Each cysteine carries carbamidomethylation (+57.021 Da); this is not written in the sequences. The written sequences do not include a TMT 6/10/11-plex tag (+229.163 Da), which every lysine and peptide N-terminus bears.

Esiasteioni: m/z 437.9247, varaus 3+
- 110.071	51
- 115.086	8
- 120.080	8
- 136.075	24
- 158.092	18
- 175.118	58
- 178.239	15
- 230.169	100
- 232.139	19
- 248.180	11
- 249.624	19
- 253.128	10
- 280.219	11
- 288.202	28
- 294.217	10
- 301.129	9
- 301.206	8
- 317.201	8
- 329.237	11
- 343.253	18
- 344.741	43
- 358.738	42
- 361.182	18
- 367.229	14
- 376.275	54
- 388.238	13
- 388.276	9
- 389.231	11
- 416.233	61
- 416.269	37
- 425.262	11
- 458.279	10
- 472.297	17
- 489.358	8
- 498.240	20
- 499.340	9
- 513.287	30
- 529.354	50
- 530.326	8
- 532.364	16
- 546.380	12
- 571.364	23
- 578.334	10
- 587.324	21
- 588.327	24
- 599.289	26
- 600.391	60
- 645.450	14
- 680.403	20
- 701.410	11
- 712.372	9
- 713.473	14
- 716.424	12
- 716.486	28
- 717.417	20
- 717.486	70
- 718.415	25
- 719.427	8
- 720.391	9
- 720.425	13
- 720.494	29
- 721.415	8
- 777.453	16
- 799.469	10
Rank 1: SVLALTHEGR
Confidence: 0.99
Also possible: -
Formula: C54[13C]4H99N16[15N]O17; Monoisotopic mass: 1310.7509 Da; Bonds covered: 9 of 9; Source protein: Prostaglandin F2 receptor inhibitor (PTGFRN, A0ABI7YV19); Residues: 431-440; Precursor neutral mass: 1310.752 Da
Identified fragments:
- 110.071	51 [imm H]
- 115.086	8 [none]
- 120.080	8 [none]
- 136.075	24 [none]
- 158.092	18 [y1-17]
- 175.118	58 [y1]
- 178.239	15 [none]
- 230.169	100 [tag ion]
- 232.139	19 [y2]
- 248.180	11 [none]
- 249.624	19 [y4^2]
- 253.128	10 [none]
- 280.219	11 [none]
- 288.202	28 [none]
- 294.217	10 [none]
- 301.129	9 [none]
- 301.206	8 [none]
- 317.201	8 [b1]
- 329.237	11 [none]
- 343.253	18 [none]
- 344.741	43 [none]
- 358.738	42 [none]
- 361.182	18 [y3]
- 367.229	14 [none]
- 376.275	54 [none]
- 388.238	13 [none]
- 388.276	9 [a2]
- 389.231	11 [none]
- 416.233	61 [none]
- 416.269	37 [b2]
- 425.262	11 [none]
- 458.279	10 [none]
- 472.297	17 [none]
- 489.358	8 [none]
- 498.240	20 [y4]
- 499.340	9 [none]
- 513.287	30 [none]
- 529.354	50 [b3]
- 530.326	8 [none]
- 532.364	16 [none]
- 546.380	12 [none]
- 571.364	23 [none]
- 578.334	10 [none]
- 587.324	21 [none]
- 588.327	24 [none]
- 599.289	26 [y5]
- 600.391	60 [b4]
- 645.450	14 [none]
- 680.403	20 [none]
- 701.410	11 [none]
- 712.372	9 [y6]
- 713.473	14 [b5]
- 716.424	12 [none]
- 716.486	28 [none]
- 717.417	20 [none]
- 717.486	70 [none]
- 718.415	25 [none]
- 719.427	8 [none]
- 720.391	9 [none]
- 720.425	13 [none]
- 720.494	29 [none]
- 721.415	8 [none]
- 777.453	16 [none]
- 799.469	10 [none]

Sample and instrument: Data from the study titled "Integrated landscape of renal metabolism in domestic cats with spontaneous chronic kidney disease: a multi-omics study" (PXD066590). organism=Felis catus. Sample details: material: kidney cortex. The sample was digested using trypsin. What were the spectra measured on? Orbitrap Fusion Lumos.